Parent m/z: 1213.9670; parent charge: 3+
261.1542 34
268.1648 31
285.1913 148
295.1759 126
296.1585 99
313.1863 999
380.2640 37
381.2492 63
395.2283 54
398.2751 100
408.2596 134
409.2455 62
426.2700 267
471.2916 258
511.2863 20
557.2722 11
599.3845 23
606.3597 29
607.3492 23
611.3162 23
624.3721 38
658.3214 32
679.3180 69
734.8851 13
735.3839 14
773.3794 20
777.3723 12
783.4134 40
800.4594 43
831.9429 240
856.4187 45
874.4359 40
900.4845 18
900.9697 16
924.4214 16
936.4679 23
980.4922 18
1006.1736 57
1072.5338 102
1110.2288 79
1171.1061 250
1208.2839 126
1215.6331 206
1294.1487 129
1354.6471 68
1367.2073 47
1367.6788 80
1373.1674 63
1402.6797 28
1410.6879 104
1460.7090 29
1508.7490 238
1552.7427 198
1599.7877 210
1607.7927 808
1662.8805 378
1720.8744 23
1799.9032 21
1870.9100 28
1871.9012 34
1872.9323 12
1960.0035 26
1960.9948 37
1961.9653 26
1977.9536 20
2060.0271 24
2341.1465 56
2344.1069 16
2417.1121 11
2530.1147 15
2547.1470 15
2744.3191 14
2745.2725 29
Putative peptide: QALLPTPVSFGSTPPSPYHPPPQSEQVNSKPLNK (probable, 90%)
Mods: none; Mass error: +1.6 ppm; From protein: YLP motif-containing protein 1 (Ylpm1, Q9R0I7); Position in protein: 628-661; Residues whose order the peaks leave open: Q1-A2, P5-T6, P7-V8, F10-T13, P14-S16, P17-Y18, P22-V27, N28-S29, P31-L32, N33-K34
Assignments: {"261.1542": "y2", "285.1913": "a3", "295.1759": "b3-H2O", "296.1585": "b3-NH3", "313.1863": "b3", "395.2283": "int PTPV", "398.2751": "a4", "408.2596": "b4-H2O", "409.2455": "b4-NH3", "426.2700": "b4", "471.2916": "y4", "599.3845": "y5", "606.3597": "b6-H2O", "607.3492": "b6-NH3", "624.3721": "b6", "679.3180": "int PPSPYH", "734.8851": "y13(2+)", "735.3839": "y13(2+)+i", "783.4134": "y14(2+)", "800.4594": "y7", "831.9429": "y15(2+)", "900.4845": "y16(2+)", "980.4922": "b19-H2O(2+)", "1171.1061": "y21(2+)", "1208.2839": "p-NH3(3+)", "1367.2073": "y25(2+)", "1410.6879": "y26(2+)", "1508.7490": "y28(2+)", "1607.7927": "y30(2+)", "1662.8805": "y15", "1720.8744": "y32(2+)", "1960.0035": "b19-H2O", "1960.9948": "b19-NH3", "2060.0271": "y18"}

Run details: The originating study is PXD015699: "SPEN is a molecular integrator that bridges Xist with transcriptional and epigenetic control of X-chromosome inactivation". The sample was taken from Mus musculus. Sample details: material: nuclear extract; extract: GFP-trap immunoprecipitate. Enzymatic digestion was performed using trypsin. Note that the data were acquired on Q Exactive HF-X with HCD fragmentation.